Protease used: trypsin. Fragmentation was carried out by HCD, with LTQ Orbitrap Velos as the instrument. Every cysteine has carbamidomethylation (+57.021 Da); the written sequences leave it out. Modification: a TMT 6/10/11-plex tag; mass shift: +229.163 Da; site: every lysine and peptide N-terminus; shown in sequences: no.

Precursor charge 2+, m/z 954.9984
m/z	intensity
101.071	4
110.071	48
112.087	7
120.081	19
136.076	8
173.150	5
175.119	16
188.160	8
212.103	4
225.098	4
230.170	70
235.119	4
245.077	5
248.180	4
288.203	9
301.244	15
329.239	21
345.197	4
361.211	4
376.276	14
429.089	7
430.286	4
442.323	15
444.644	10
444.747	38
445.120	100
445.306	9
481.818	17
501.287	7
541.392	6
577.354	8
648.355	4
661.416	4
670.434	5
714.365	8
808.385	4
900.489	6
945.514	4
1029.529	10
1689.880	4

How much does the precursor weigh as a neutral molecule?
Subtract 1.00728 from the m/z and multiply the result by 2: 1907.982 Da.

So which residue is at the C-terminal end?
Arginine, written R.

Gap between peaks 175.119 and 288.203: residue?
The distance between the peaks is 113.084, which fits the residue mass of leucine or isoleucine (L/I), 113.084.

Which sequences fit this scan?
VLVEDDEIM[Oxidation]QGFIR
Match confidence: 99%

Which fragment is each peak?
101.071  imm. Q
112.087  imm. R-NH3
120.081  imm. F
175.119  y1
230.170  intact tag
288.203  y2
301.244  a1
329.239  b1
442.323  b2
541.392  b3
670.434  b4
900.489  b6
945.514  y8-CH4SO
1029.529  b7

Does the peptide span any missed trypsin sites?
Count: 0.

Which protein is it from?
Glycodelin (PAEP, P09466), residues 143 to 156.